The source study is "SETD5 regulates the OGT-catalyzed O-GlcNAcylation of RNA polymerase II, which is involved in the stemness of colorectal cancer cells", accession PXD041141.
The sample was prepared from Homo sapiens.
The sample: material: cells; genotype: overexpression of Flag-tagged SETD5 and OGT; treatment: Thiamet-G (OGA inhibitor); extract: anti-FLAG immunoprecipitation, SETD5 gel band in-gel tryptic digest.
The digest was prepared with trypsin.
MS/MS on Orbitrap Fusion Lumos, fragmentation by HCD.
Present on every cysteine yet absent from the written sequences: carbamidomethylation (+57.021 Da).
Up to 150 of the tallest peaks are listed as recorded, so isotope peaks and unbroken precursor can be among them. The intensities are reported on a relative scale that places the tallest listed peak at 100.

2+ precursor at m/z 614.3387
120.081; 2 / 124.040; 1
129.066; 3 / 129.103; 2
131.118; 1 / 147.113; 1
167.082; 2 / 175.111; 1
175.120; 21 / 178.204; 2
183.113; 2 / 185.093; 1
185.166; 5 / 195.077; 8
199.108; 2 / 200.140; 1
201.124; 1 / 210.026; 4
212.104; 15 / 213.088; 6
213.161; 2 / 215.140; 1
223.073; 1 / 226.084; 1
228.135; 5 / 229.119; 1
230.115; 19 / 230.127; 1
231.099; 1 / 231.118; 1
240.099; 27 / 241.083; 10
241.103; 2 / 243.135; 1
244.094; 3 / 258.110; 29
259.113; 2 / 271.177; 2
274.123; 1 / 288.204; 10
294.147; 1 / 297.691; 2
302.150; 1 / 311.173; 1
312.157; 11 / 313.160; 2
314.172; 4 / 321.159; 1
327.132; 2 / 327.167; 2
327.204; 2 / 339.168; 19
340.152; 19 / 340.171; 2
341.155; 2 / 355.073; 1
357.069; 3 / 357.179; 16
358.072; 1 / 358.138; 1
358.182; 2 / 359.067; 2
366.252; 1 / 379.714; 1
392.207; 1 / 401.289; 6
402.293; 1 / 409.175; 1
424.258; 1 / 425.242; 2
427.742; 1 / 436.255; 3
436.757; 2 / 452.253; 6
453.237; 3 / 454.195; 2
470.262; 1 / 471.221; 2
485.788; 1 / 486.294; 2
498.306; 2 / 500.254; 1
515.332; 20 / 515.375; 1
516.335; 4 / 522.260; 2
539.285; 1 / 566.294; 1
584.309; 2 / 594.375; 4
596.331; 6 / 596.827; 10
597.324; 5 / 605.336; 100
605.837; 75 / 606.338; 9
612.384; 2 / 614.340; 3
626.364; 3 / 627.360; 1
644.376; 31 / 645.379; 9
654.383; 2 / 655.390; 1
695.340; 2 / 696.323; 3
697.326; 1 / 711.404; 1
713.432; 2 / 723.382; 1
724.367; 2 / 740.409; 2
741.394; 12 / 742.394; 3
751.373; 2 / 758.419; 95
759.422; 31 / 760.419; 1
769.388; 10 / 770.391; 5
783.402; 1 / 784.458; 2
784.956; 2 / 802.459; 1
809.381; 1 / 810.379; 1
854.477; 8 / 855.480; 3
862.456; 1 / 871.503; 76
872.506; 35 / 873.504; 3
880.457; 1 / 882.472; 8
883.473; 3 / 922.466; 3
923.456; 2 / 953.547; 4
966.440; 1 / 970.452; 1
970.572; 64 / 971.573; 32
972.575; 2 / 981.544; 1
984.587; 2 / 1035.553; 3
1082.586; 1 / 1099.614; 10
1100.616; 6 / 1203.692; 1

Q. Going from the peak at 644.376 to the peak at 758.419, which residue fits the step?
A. That is a gap of 114.043, so it matches asparagine (N) (residue mass 114.043).

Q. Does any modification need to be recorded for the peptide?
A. No reportable modification.

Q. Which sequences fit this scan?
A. QEVLNENLLR
Estimated confidence: 0.99

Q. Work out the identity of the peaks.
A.
175.12 → y1
185.17 → internal-VL-CO
200.14 → internal-LN-CO
201.12 → internal-EV-CO
213.16 → internal-VL
226.08 → internal-NE-H2O
228.14 → internal-LN
229.12 → internal-EV
230.12 → a2
231.12 → a2 13C
240.10 → b2-H2O
241.08 → b2-NH3
241.10 → b2-H2O 13C
244.09 → internal-NE
258.11 → b2
259.11 → b2 13C
271.18 → y2-NH3
288.20 → y2
327.20 → internal-VLN
339.17 → b3-H2O
340.15 → b3-NH3
340.17 → b3-H2O 13C
341.16 → b3-NH3 13C
357.18 → b3
358.14 → internal-NEN
358.18 → b3 13C
379.71 → y6(2+)
401.29 → y3
402.29 → y3 13C
427.74 → y7-NH3(2+)
436.26 → y7(2+)
436.76 → y7(2+) 13C
452.25 → b4-H2O
453.24 → b4-NH3
470.26 → b4
471.22 → internal-LNEN
485.79 → y8(2+)
498.31 → y4-NH3
515.33 → y4
516.34 → y4 13C
566.29 → b5-H2O
584.31 → b5
605.34 → p-H2O(2+)
605.84 → p-H2O(2+) 13C
606.34 → p-H2O(2+) 13C2
614.34 → p(2+)
626.36 → y5-H2O
644.38 → y5
645.38 → y5 13C
695.34 → b6-H2O
696.32 → b6-NH3
697.33 → b6-NH3 13C
740.41 → y6-H2O
741.39 → y6-NH3
742.39 → y6-NH3 13C
758.42 → y6
759.42 → y6 13C
760.42 → y6 13C2
809.38 → b7-H2O
810.38 → b7-H2O 13C
854.48 → y7-NH3
855.48 → y7-NH3 13C
871.50 → y7
872.51 → y7 13C
873.50 → y7 13C2
922.47 → b8-H2O
923.46 → b8-NH3
953.55 → y8-NH3
970.57 → y8
971.57 → y8 13C
972.58 → y8 13C2
1035.55 → b9-H2O
1082.59 → y9-NH3
1099.61 → y9
1100.62 → y9 13C